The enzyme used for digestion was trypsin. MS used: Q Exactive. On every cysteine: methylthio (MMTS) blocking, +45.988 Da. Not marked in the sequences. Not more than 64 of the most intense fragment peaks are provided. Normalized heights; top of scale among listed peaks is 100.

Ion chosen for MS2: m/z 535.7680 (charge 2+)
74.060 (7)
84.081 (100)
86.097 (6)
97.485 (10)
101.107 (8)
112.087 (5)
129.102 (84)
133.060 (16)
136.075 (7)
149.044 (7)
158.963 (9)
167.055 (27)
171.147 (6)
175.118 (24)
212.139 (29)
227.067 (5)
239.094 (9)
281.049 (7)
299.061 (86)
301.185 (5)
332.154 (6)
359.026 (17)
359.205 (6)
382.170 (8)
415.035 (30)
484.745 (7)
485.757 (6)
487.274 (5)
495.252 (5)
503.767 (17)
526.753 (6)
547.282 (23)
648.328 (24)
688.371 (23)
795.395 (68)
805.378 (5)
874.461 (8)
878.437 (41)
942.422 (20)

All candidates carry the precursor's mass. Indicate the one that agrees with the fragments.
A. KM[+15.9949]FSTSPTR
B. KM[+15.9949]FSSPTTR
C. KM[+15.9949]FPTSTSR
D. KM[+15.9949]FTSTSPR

(D)

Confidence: very strong, 99%
Ion assignments: imm. T at 74.060, imm. K-17 at 84.081, a1 at 101.107, imm. R-17 at 112.087, y1 at 175.118, b2-64 at 212.139, y3 at 359.205, parent-64^2 at 503.767, y5 at 547.282, y6 at 648.328, y7 at 795.395, y8-64 at 878.437, y8 at 942.422